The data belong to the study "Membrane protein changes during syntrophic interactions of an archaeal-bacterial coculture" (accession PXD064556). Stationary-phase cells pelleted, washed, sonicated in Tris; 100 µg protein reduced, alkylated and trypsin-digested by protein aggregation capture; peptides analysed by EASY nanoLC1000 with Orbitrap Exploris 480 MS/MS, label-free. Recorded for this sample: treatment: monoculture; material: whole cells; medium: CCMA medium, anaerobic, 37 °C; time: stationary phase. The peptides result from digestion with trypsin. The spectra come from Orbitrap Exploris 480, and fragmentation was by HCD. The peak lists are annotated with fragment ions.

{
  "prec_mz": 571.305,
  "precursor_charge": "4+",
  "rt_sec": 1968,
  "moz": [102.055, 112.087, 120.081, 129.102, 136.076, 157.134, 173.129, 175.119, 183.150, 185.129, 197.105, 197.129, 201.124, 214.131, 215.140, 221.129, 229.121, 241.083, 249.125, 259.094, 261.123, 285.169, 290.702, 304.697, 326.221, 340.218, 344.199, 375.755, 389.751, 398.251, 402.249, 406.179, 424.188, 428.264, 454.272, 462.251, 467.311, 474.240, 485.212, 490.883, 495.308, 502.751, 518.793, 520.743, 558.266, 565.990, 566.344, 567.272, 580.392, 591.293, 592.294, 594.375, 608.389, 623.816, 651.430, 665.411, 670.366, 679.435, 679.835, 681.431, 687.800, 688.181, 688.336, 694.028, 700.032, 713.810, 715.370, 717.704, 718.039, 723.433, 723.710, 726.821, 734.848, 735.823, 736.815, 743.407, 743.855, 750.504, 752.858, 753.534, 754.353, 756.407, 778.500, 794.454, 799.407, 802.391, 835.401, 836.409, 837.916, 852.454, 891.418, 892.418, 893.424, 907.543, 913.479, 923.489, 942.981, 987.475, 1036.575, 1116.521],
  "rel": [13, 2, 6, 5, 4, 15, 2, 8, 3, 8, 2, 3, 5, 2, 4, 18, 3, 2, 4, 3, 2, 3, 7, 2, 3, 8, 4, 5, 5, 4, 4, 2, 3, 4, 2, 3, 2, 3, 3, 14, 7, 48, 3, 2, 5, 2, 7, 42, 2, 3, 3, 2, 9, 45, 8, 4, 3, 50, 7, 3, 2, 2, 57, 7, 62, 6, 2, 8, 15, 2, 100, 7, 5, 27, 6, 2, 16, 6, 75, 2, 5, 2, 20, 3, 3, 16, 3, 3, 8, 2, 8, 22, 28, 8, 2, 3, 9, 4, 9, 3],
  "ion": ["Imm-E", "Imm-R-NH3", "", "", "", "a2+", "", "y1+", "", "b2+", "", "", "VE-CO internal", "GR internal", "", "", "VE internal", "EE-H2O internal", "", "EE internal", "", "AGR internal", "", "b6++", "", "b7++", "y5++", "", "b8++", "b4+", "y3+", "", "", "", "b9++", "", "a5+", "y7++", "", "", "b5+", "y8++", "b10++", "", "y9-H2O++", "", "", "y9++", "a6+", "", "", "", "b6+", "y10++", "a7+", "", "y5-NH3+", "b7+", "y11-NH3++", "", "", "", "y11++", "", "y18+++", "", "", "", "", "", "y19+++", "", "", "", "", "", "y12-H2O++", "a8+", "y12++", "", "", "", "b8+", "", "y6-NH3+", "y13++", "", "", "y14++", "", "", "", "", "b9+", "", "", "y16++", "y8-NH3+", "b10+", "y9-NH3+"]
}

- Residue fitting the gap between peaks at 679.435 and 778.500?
  That is a gap of 99.065, so it matches valine (V) (residue mass 99.068).

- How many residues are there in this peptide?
  The peptide is 20 residues long.

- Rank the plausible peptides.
  LAGRPIAVEELEGMEREINR, 0.99

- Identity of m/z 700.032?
  m/z 700.032 is assigned as y18+++, that is, the last 18 residues (GRPIAVEELEGMEREINR), charge 3+.

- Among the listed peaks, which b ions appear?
  b2, b4, b5, b6, b7, b8, b9 and b10.

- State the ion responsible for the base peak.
  It is y19+++ at m/z 723.710: the last 19 residues (AGRPIAVEELEGMEREINR), charge 3+.

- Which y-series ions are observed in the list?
  y1, y3, y5, y7, y8, y9, y10, y11, y12, y13, y14, y16, y18 and y19.